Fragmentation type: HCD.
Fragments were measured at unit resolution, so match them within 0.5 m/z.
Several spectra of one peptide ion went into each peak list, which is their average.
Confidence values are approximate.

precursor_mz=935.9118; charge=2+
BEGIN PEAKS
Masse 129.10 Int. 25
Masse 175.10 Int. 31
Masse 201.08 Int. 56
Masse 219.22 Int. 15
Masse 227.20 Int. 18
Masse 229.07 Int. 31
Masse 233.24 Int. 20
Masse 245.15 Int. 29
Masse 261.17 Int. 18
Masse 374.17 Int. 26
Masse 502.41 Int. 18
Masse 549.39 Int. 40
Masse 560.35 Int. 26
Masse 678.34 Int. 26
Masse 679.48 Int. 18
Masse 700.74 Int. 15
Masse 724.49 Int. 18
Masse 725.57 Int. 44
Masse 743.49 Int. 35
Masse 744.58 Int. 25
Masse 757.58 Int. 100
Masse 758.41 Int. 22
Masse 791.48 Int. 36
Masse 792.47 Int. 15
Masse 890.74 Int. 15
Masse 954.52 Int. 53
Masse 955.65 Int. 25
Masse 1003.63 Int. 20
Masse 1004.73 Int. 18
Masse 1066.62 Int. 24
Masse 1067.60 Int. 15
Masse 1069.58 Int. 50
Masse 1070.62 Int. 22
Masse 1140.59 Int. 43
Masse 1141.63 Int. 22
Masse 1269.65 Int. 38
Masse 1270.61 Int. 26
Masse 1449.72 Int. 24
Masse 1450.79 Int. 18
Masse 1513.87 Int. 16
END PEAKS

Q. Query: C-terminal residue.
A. Arginine [R].

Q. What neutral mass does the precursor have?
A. Using (m/z − 1.00728) × 2, the mass is 1869.809 Da.

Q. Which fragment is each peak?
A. 175.10 -> y1 +R, 549.39 -> y4 +STW, 678.34 -> y5 +E, 791.48 -> y6 +L, 954.52 -> y7 +Y, 1069.58 -> y8 +D, 1140.59 -> y9 +A, 1269.65 -> y10 +E, 1513.87 -> y12 +PM(ox), 757.58 -> y12++, 229.07 -> b2 +DL, 201.08 -> a2, 792.47 -> y6 isotope, 955.65 -> y7 isotope, 1070.62 -> y8 isotope, 1141.63 -> y9 isotope, 1270.61 -> y10 isotope

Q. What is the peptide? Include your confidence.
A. DLEPM(ox)EADYLESTWR [confident, 99%]

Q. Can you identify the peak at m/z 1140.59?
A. m/z 1140.59 represents y9, namely the last 9 residues (ADYLESTWR), charge 1+.

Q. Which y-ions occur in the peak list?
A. y1, y4, y5, y6, y7, y8, y9, y10 and y12.

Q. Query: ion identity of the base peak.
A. m/z: 757.58 | Ion: y12++ | Description: the last 12 residues (PMEADYLESTWR), charge 2+